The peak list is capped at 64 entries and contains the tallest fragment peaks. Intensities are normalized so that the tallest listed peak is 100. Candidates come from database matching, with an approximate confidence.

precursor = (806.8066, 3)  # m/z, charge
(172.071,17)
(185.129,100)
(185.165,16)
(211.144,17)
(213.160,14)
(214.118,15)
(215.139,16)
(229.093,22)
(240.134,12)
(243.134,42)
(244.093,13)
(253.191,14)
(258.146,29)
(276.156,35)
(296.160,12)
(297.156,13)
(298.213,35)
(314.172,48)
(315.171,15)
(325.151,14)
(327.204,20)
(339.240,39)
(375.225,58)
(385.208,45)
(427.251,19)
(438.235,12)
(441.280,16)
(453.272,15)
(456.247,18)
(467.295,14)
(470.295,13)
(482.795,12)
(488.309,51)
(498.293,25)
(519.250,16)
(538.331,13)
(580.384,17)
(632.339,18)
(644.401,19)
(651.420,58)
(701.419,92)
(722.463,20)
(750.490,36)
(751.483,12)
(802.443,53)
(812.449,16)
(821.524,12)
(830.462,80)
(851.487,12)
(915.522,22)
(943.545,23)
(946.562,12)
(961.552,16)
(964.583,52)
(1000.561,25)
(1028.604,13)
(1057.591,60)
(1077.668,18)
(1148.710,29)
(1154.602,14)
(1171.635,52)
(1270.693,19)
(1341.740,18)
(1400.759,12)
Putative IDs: {"LALEAPLKQIAVNGGLEGGVIVEK": "confident, 99%"}
Modified residues: none; Calculated mass: 2417.3894 Da; Error: +3.6 ppm; Explained intensity: 78%; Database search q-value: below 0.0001; From protein: Chaperonin GroEL (groL, A0ABY6I7C9); Position in protein: 442-465; Taxon: Streptomyces peucetius; Observed mass: 2417.398 Da; Order not fixed by the main ion series: L1-A2, P6-Q9, G19-V20, E23-K24
Peak annotations: 172.071: internal NG | 185.129: b(2)+ | 185.165: internal VI-CO | 211.144: internal PL | 213.160: internal VI | 214.118: internal VN | 215.139: internal LE-CO | 229.093: internal NGG | 243.134: internal LE | 244.093: internal EGG | 258.146: y(2)-H2O+ | 276.156: y(2)+ | 296.160: internal ALE-H2O | 298.213: b(3)+ | 314.172: internal ALE | 327.204: internal GGVI | 339.240: internal PLK | 375.225: y(3)+ | 385.208: internal ALEA | 427.251: b(4)+ | 441.280: internal KQIA | 467.295: internal PLKQ | 470.295: y(4)-H2O+ | 482.795: b(9)++ | 488.309: y(4)+ | 498.293: b(5)+ | 580.384: internal PLKQI | 644.401: y(6)+ | 651.420: internal PLKQIA | 701.419: y(7)+ | 812.449: y(8)-H2O+ | 830.462: y(8)+ | 943.545: y(9)+ | 964.583: b(9)+ | 1000.561: y(10)+ | 1057.591: y(11)+ | 1077.668: b(10)+ | 1148.710: b(11)+ | 1154.602: y(12)-NH3+ | 1171.635: y(12)+ | 1270.693: y(13)+ | 1341.740: y(14)+

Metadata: Origin (species): Streptomyces peucetius subsp. caesius. Proteolysis was carried out with trypsin. Data were collected with HCD fragmentation on Q Exactive HF.